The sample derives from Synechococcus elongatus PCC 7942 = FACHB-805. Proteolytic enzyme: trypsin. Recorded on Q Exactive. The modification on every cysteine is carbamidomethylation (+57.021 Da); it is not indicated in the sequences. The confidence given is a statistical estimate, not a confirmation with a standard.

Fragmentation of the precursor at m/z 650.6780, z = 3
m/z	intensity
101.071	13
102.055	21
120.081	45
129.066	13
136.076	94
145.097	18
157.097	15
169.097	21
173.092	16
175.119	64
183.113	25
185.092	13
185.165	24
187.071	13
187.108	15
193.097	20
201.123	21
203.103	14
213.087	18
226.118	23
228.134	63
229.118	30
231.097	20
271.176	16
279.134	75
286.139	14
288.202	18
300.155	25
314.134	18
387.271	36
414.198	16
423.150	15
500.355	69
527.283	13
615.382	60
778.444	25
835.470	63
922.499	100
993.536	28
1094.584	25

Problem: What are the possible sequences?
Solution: AGVIDAVTETASGYDIVIR - confident, 99%

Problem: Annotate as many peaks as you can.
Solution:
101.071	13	a2
102.055	21	imm(E)
120.081	45	?
129.066	13	b2
136.076	94	imm(Y)
145.097	18	internal TA-28
157.097	15	internal GV
169.097	21	?
173.092	16	internal TA
175.119	64	y1
183.113	25	internal VT-18
185.092	13	?
185.165	24	?
187.071	13	internal DA
187.108	15	?
193.097	20	?
201.123	21	internal VT
203.103	14	internal TE-28
213.087	18	internal TE-18
226.118	23	?
228.134	63	b3
229.118	30	internal ID
231.097	20	internal TE
271.176	16	y2-17
279.134	75	?
286.139	14	internal DAV
288.202	18	y2
300.155	25	internal IDA
314.134	18	?
387.271	36	y3
414.198	16	?
423.150	15	internal SGYD
500.355	69	y4
527.283	13	b6
615.382	60	y5
778.444	25	y6
835.470	63	y7
922.499	100	y8
993.536	28	y9
1094.584	25	y10

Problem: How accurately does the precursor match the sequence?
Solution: The calculated value is m/z 650.6775, and the resulting error is +0.8 ppm.

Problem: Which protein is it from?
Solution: Cytochrome f (petA, Q31NV8), residues 217 to 235.

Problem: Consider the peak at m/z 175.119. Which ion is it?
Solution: You are looking at y1 at m/z 175.119, which corresponds to the last residue (R), charge 1+.

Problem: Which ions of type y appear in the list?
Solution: y1, y2, y3, y4, y5, y6, y7, y8, y9 and y10.